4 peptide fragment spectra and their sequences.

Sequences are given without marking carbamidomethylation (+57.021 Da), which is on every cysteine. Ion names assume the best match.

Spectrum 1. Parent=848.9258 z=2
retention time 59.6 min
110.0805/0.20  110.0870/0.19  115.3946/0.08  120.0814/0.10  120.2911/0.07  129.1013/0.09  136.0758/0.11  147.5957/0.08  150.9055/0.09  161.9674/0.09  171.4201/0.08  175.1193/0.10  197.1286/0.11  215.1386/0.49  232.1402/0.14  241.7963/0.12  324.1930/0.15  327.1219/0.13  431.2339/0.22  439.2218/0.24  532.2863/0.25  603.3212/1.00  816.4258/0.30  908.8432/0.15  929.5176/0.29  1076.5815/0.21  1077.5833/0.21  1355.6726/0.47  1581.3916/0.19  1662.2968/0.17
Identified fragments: [(175.1193, "y1"), (232.1402, "y2"), (431.2339, "y4"), (532.2863, "y5"), (603.3212, "y6"), (816.4258, "y8"), (929.5176, "y9"), (1076.5815, "y10"), (324.1930, "b3-H2O"), (439.2218, "b4-H2O"), (215.1386, "a2"), (120.0814, "immonium F"), (136.0758, "immonium Y"), (1077.5833, "y10 13C")]
Best hit: ELVDYFLNVATAQGR at M+1
Estimated confidence: strong
Also possible: ELVDYFLN(+0.98)VATAQGR (very weak)
The extra dalton could be deamidation or an isotope peak.
Explained intensity: 62%
Organism: Homo sapiens

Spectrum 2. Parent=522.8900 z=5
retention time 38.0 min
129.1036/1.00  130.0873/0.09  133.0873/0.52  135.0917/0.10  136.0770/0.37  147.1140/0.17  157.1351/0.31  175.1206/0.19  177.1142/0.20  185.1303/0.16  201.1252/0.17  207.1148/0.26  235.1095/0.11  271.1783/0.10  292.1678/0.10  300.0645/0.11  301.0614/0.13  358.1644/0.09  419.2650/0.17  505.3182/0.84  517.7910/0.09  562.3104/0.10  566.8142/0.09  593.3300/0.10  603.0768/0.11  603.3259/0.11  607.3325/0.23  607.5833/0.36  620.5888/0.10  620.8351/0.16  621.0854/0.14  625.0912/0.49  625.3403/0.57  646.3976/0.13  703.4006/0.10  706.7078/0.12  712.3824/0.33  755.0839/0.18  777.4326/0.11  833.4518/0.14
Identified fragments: [(147.1140, "y1"), (419.2650, "y4"), (646.3976, "y6"), (777.4326, "y7"), (517.7910, "y9++"), (703.4006, "y12++"), (593.3300, "y15+++"), (712.3824, "y18+++"), (755.0839, "y19+++"), (185.1303, "b2"), (833.4518, "b7"), (603.3259, "b10++"), (129.1036, "y1-H2O"), (130.0873, "y1-NH3"), (157.1351, "a2"), (358.1644, "DLE internal"), (136.0770, "immonium Y")]
Best hit: LAYKDLEIQMKKDEKMNISGKK
Estimated confidence: strong
Explained intensity: 41%
Organism: Homo sapiens

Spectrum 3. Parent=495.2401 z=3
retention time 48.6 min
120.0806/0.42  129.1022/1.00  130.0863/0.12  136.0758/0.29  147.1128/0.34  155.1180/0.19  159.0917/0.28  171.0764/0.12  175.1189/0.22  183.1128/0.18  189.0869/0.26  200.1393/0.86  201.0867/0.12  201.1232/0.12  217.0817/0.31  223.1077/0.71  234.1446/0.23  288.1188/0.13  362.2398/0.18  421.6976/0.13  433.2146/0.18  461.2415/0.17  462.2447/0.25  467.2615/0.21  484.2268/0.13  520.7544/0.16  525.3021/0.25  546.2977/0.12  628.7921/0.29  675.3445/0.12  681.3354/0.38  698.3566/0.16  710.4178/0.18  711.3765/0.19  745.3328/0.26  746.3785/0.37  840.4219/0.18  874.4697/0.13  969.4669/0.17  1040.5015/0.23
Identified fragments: [(147.1128, "y1"), (234.1446, "y2"), (362.2398, "y3"), (525.3021, "y4"), (711.3765, "y5"), (840.4219, "y6"), (969.4669, "y7"), (1040.5015, "y8"), (520.7544, "y8++"), (628.7921, "y10++"), (129.1022, "y1-H2O"), (130.0863, "y1-NH3"), (200.1393, "a2"), (288.1188, "SEA internal"), (136.0758, "immonium Y"), (159.0917, "immonium W")]
Best hit: NISEAEEWYKSK
Estimated confidence: strong
Explained intensity: 47%

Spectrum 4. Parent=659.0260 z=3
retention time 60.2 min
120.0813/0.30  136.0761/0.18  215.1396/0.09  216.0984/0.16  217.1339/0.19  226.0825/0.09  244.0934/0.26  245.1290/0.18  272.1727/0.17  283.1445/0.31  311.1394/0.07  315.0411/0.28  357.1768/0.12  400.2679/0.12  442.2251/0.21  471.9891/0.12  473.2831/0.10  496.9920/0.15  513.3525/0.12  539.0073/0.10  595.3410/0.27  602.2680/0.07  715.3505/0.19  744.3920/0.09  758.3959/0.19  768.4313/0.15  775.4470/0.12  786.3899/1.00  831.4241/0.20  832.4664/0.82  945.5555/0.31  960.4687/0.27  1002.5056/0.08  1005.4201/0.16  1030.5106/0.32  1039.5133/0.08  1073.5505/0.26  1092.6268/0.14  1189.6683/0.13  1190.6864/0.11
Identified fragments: [(272.1727, "y2"), (400.2679, "y3"), (513.3525, "y4"), (775.4470, "y6"), (832.4664, "y7"), (945.5555, "y8"), (473.2831, "y8++"), (1092.6268, "y9"), (1189.6683, "y10"), (595.3410, "y10++"), (602.2680, "b5"), (715.3505, "b6"), (786.3899, "b7"), (442.2251, "b8++"), (1030.5106, "b9"), (758.3959, "a7"), (217.1339, "PF-CO internal"), (245.1290, "PF internal"), (120.0813, "immonium F")]
Best hit: WRGDSLAPFLGDFLKPR
Estimated confidence: very strong
Explained intensity: 60%
Organism: Homo sapiens

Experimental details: Biological source: Homo sapiens. Proteins were digested with trypsin. The technique used to fragment the peptides was HCD.